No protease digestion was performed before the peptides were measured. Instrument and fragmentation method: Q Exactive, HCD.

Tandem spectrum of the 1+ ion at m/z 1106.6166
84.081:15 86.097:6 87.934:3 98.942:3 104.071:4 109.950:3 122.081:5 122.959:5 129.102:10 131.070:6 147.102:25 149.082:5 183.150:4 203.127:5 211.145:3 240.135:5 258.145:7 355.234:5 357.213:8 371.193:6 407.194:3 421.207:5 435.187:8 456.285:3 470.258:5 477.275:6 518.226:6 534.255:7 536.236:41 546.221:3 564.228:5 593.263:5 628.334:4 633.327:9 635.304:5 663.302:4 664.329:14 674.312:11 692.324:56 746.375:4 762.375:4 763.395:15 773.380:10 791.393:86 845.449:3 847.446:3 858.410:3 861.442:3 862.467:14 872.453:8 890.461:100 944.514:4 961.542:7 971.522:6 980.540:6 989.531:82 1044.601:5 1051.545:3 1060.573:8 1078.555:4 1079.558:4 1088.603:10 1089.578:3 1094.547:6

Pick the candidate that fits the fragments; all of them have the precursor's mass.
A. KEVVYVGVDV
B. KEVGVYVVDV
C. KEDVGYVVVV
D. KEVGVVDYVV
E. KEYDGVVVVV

E
A count of matched b and y ions gives 4 for A, 3 for B, 5 for C, 4 for D and 7 for E.

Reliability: 0.90
Fragment annotation:
imm. K-NH3	84.081
b2	258.145
internal-GVVV	355.234
internal-DGVV	371.193
b3	421.207
internal-YDGV	435.187
b4	536.236
a6	664.329
b6-H2O	674.312
b6	692.324
a7	763.395
b7-H2O	773.380
b7	791.393
a8	862.467
b8-H2O	872.453
b8	890.461
a9	961.542
b9-H2O	971.522
b9	989.531
p-H2O	1088.603
p-NH3	1089.578